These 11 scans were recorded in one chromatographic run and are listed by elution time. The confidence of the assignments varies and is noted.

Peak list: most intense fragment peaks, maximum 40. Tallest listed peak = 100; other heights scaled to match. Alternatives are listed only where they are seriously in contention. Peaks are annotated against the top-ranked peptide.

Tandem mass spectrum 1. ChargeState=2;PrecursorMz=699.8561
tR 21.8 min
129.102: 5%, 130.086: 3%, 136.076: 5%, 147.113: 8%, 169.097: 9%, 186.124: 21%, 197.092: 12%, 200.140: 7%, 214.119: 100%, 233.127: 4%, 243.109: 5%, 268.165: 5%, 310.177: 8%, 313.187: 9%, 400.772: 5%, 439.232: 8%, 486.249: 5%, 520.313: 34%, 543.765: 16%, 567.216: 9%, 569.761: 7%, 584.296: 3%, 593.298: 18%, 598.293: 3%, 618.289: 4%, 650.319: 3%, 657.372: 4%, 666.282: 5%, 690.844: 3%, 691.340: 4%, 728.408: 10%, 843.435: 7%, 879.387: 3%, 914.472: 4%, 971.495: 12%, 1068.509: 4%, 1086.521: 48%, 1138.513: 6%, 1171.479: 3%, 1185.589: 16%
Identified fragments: y1 (147.11), y2 (310.18), y4 (520.31), y5 (657.37), y6 (728.41), y7 (843.44), y8 (914.47), y9 (971.50), y9^2+ (486.25), y10 (1086.52), y10^2+ (543.77), y11 (1185.59), y11^2+ (593.30), y12^2+ (650.32), b2 (214.12), b3 (313.19), b9 (879.39), y1-H2O (129.10), y1-NH3 (130.09), y10-H2O (1068.51), y11-H2O^2+ (584.30), b2-NH3 (197.09), b12-NH3^2+ (618.29), a2 (186.12), prec-H2O^2+ (690.84), prec-NH3^2+ (691.34), immonium Y (136.08)
Ranked matches: {"VNVN[Deamidated]GADAHPLYK": 0.99}
Source protein: Glutathione peroxidase (PSYICH_LOCUS2376, A0A9P0CMV6); Precursor neutral mass: 1397.698 Da; Order not shown by the fragments: P10-L11

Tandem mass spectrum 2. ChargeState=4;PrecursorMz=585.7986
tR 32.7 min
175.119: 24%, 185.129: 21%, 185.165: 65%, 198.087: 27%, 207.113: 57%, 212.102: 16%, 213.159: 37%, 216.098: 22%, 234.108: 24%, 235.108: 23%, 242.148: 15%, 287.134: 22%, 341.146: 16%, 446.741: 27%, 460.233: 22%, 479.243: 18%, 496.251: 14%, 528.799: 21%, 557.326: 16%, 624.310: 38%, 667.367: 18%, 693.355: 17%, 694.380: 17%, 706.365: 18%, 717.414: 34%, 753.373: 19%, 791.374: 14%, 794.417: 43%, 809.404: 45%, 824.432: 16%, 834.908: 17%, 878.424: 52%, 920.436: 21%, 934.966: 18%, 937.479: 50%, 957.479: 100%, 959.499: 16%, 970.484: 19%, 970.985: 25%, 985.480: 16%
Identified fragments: y1 (175.12), y5 (667.37), y13^2+ (753.37), y14^2+ (834.91), y15^2+ (878.42), y16^2+ (934.97), y17^2+ (970.48), b3 (216.10), b4 (287.13), b3-H2O (198.09), internal-GAI (242.15), y17^2+ M+1 (970.99)
Ranked matches: {"ASGAIALSYGAHSNLC[Carbamidomethyl]VNQIHR at M+1": 0.90}
Source protein: Isovaleryl-CoA dehydrogenase, mitochondrial (PSYICH_LOCUS4367, A0A9P0G5R0); Precursor neutral mass: 2339.165 Da (M+1 peak); Order not shown by the fragments: A1-G3, G10-V17, N18-H21

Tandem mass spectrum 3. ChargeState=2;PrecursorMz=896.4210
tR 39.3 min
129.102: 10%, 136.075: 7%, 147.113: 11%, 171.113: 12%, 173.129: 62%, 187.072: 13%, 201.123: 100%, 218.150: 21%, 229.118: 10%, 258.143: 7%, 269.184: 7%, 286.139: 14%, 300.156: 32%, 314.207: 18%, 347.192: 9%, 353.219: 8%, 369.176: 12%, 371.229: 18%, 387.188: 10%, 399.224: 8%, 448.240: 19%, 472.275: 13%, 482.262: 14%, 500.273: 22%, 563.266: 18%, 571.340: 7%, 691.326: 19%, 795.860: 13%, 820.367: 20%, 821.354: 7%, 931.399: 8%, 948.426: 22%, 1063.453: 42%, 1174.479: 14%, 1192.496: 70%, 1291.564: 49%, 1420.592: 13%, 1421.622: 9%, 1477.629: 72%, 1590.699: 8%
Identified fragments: y1 (147.11), y2 (218.15), y3 (347.19), y4 (448.24), y5 (563.27), y6 (691.33), y7 (820.37), y8 (948.43), y9 (1063.45), y10 (1192.50), y11 (1291.56), y13 (1477.63), y14 (1590.70), y14^2+ (795.86), b2 (201.12), b3 (314.21), b4 (371.23), b5 (500.27), y1-H2O (129.10), y8-NH3 (931.40), y10-H2O (1174.48), b4-H2O (353.22), b5-H2O (482.26), a2 (173.13), a5 (472.28), internal-IG (171.11), internal-GE (187.07), internal-EV (229.12), internal-GEV (286.14), internal-IGE (300.16), internal-IGEV (399.22)
Ranked matches: {"SLIGEVEDQEQDTEAK at M+1": 0.99}
Source protein: Titin (PSYICH_LOCUS13790, A0A9P0D7V0); Precursor neutral mass: 1790.827 Da (M+1 peak); Order not shown by the fragments: S1-L2

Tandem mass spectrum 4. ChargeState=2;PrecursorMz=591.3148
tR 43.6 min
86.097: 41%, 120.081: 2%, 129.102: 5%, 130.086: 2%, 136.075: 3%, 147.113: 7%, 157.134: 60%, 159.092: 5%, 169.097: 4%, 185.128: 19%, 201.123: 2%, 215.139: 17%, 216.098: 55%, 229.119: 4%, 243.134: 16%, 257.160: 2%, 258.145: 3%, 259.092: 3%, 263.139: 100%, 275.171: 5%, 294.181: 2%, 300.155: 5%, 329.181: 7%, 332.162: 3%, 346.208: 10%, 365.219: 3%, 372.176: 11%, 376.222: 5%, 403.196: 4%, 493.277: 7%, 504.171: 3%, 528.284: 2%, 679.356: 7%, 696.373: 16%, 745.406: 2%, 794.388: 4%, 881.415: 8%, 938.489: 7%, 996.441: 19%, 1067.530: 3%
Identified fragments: y1 (147.11), y2 (294.18), y3 (365.22), y4 (528.28), y6 (696.37), b2 (243.13), b3 (372.18), y1-H2O (129.10), y1-NH3 (130.09), a2 (215.14), internal-PAY (332.16), internal-PAYA (403.20), immonium L/I (86.10), immonium F (120.08), immonium Y (136.08)
Ranked matches: {"IEEIPAYAFK at M+1": 0.99}
Source protein: Uncharacterized protein (PSYICH_LOCUS15751, A0A9P0GH83); Precursor neutral mass: 1180.615 Da (M+1 peak); Order not shown by the fragments: I1-E2, P5-A6

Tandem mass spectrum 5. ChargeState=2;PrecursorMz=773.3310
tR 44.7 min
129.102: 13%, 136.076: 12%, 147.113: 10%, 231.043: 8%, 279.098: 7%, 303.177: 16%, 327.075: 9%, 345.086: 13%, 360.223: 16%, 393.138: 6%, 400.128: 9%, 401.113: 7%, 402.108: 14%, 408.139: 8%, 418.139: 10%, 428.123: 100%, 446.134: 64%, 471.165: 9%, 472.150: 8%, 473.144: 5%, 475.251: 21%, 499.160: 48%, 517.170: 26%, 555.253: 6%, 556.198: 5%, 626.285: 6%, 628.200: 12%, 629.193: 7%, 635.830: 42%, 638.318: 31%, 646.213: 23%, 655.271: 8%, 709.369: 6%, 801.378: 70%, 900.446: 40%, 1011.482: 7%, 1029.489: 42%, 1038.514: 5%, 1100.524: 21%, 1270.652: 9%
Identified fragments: y1 (147.11), y3 (360.22), y4 (475.25), y5 (638.32), y6 (801.38), y7 (900.45), y8 (1029.49), y9 (1100.52), b2 (231.04), b3 (345.09), b4 (446.13), b5 (517.17), b6 (646.21), y1-H2O (129.10), y8-H2O (1011.48), b3-H2O (327.08), b4-H2O (428.12), b5-H2O (499.16), b6-H2O (628.20), b6-NH3 (629.19), a4 (418.14), internal-YD (279.10), internal-YDN (393.14), immonium Y (136.08)
Ranked matches: {"C[Pyro-carbamidomethyl]SNTAEVYYDNVK": 0.75}
Precursor neutral mass: 1544.647 Da

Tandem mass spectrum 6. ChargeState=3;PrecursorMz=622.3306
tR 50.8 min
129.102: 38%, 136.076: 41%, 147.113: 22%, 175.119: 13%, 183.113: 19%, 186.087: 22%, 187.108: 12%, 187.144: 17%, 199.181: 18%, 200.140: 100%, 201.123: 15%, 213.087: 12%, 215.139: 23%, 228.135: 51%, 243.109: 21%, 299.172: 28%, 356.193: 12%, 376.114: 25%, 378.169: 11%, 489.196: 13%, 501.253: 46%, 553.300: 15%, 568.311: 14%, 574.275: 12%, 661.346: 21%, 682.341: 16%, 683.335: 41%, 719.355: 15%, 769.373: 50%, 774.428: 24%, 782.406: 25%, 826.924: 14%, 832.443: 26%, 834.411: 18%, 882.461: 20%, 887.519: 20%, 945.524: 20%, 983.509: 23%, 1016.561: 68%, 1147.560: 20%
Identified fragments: y1 (147.11), y5 (553.30), y6 (682.34), y7 (769.37), y8 (882.46), y9 (983.51), b6 (683.34), b7 (782.41), y1-H2O (129.10), y2-H2O (200.14), y2-NH3 (201.12), a2 (187.11)
Ranked matches: {"DVKPNEVVTLSESFTAK at M+1": 0.99}
Source protein: Transglutaminase-like domain-containing protein (PSYICH_LOCUS9563, A0A9P0CZB0); Precursor neutral mass: 1863.970 Da (M+1 peak); Order not shown by the fragments: D1-E6, S13-A16

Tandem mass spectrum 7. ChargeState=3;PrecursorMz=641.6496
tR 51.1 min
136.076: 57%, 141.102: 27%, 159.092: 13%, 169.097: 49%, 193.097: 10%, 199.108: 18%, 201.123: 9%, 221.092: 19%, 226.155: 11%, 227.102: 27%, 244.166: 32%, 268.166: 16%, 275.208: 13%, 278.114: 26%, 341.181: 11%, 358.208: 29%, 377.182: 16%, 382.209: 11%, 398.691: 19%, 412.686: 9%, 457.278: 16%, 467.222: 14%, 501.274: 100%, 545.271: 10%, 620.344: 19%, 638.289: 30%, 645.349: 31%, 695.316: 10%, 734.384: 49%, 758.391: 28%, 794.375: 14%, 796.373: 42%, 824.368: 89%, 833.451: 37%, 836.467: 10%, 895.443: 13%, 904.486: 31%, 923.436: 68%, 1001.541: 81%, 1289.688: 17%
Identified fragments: y2 (275.21), y6 (836.47), y10 (1289.69), y10^2+ (645.35), y12^2+ (758.39), b2 (221.09), b3 (278.11), a2 (193.10), immonium Y (136.08), immonium W (159.09)
Ranked matches: {"YGGEPEPEVQWFLDKK at M+1": 0.85}
Source protein: non-specific serine/threonine protein kinase (PSYICH_LOCUS4557, A0A9P0CR31); Precursor neutral mass: 1921.927 Da (M+1 peak); Order not shown by the fragments: Y1-G2, P5-E6, P7-Q10, W11-D14

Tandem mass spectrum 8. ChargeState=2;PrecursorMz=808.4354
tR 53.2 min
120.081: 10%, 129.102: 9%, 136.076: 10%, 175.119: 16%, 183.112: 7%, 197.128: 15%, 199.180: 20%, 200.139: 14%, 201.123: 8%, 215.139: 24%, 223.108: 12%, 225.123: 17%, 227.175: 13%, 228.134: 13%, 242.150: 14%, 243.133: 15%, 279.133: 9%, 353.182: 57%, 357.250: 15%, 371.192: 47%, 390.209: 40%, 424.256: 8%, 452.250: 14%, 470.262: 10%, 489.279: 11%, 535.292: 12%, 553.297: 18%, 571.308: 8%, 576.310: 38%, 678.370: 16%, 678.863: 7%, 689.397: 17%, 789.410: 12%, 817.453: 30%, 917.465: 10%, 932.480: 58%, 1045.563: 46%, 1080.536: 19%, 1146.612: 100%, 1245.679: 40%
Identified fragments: y1 (175.12), y3 (390.21), y4 (489.28), y5 (576.31), y6 (689.40), y7 (817.45), y8 (932.48), y9 (1045.56), y10 (1146.61), y11 (1245.68), b2 (243.13), b3 (371.19), b4 (470.26), b5 (571.31), y12-H2O^2+ (678.37), y12-NH3^2+ (678.86), b2-H2O (225.12), b3-H2O (353.18), b4-H2O (452.25), b5-H2O (553.30), a2 (215.14), internal-VT-H2O (183.11), internal-QV-CO (200.14), internal-VT (201.12), internal-QV (228.13), internal-LQ (242.15)
Ranked matches: {"Q[Deamidated]LQVTLDQLSVSQR": 0.98}
Source protein: Paramyosin (PSYICH_LOCUS13448, A0A9P0GES1); Precursor neutral mass: 1614.856 Da; Order not shown by the fragments: Q1-L2, S12-Q13

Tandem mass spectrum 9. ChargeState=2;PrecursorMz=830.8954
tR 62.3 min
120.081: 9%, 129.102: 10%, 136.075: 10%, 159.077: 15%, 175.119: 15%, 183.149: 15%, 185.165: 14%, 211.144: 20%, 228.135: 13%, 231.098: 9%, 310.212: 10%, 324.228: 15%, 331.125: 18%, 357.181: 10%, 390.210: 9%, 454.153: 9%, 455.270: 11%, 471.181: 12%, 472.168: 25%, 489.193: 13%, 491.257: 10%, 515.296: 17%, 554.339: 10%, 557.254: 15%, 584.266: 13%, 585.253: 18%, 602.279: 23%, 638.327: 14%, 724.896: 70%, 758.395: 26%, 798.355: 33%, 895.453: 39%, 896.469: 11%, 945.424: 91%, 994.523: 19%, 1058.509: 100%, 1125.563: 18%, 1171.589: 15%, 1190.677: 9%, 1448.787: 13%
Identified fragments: y1 (175.12), y3 (390.21), y4 (491.26), y5 (638.33), y6 (798.36), y7 (945.42), y8 (1058.51), y9 (1171.59), b2 (159.08), b5 (489.19), b6 (602.28), b5-H2O (471.18), b5-NH3 (472.17), b6-H2O (584.27), b6-NH3 (585.25), internal-NI (228.14), internal-TDN (331.13), immonium F (120.08)
Ranked matches: {"SATDNIIFC[Carbamidomethyl]FTNTR at M+1": 0.99}
Source protein: DUF8206 domain-containing protein (PSYICH_LOCUS11019, A0A9P0CYN2); Precursor neutral mass: 1659.776 Da (M+1 peak); Order not shown by the fragments: S1-A2, T3-N5, N12-T13

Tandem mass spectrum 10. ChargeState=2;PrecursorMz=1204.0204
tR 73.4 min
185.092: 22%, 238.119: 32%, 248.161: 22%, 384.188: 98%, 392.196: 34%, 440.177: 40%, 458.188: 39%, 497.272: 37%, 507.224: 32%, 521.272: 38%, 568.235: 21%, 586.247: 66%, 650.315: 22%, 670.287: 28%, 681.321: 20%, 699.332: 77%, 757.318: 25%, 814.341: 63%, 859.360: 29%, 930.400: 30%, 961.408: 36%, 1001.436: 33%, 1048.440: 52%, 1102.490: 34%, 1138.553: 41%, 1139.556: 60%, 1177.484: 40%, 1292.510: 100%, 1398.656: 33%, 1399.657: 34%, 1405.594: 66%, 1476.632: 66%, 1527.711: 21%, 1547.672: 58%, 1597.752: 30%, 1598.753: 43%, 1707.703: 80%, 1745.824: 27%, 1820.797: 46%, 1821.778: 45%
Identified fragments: y3 (392.20), y4 (507.22), y5 (670.29), y6 (757.32), y7 (814.34), y8 (961.41), y9 (1048.44), y10 (1177.48), y11 (1292.51), y12 (1405.59), y13 (1476.63), y14 (1547.67), y15 (1707.70), y16 (1820.80), y20^2+ (1102.49), b5 (458.19), b6 (586.25), b7 (699.33), b8 (859.36), b9 (930.40), b10 (1001.44), b5-H2O (440.18), b6-H2O (568.24), b7-H2O (681.32), internal-PS (185.09), internal-PSAQ (384.19), internal-PSAQL (497.27)
Ranked matches: {"SDPSAQLC[Carbamidomethyl]AAIDESFGSYDNMK at M+1": 0.99}
Source protein: Superoxide dismutase (PSYICH_LOCUS7452, A0A9P0CQ10); Precursor neutral mass: 2406.026 Da (M+1 peak); Order not shown by the fragments: S1-D2, P3-A5, N20-K22

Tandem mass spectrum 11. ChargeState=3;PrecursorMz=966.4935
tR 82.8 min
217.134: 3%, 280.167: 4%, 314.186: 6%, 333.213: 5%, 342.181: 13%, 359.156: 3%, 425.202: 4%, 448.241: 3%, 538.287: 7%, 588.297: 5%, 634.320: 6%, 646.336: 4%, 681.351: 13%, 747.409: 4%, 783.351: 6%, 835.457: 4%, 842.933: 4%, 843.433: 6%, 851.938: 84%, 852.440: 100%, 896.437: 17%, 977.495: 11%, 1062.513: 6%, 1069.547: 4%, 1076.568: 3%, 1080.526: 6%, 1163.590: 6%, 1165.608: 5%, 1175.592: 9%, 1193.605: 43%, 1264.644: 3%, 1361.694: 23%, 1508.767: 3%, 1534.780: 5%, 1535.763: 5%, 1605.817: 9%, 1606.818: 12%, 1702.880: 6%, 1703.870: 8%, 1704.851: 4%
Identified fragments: y3 (333.21), y4 (448.24), y5 (634.32), y6 (747.41), y8 (977.50), y9 (1076.57), y10 (1163.59), y11 (1264.64), y12 (1361.69), y12^2+ (681.35), y13 (1508.77), y14 (1605.82), y15 (1702.88), y15^2+ (851.94), b3 (359.16), b7 (783.35), b8 (896.44), b10 (1080.53), b11 (1193.61), b14 (1534.78), y15-H2O^2+ (842.93), y15-NH3^2+ (843.43), b10-H2O (1062.51), b11-H2O (1175.59), b11-H2O^2+ (588.30), a11 (1165.61), internal-PPF (342.18), internal-PPTE (425.20), internal-PPTEL (538.29), y15^2+ M+1 (852.44), y14 M+1 (1606.82), y15 M+1 (1703.87)
Ranked matches: {"KDDPPTELPSLPPFPTSVTELWDSVK at M+2": 0.99}
Source protein: MICOS complex subunit (PSYICH_LOCUS14930, A0A9P0GNQ3); Precursor neutral mass: 2896.459 Da (M+2 peak); Order not shown by the fragments: K1-D3, P4-E7, P9-S10, T19-E20, S24-K26

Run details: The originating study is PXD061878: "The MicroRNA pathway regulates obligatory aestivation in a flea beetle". Organism: Psylliodes chrysocephalus. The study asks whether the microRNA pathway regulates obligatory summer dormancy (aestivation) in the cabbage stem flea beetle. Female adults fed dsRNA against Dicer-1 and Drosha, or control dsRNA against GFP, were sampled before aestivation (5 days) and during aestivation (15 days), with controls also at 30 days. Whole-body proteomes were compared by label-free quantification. The sample: material: whole body, adult females (pool of 4). Digestion enzyme: trypsin. Instrument and fragmentation method: Q Exactive, HCD.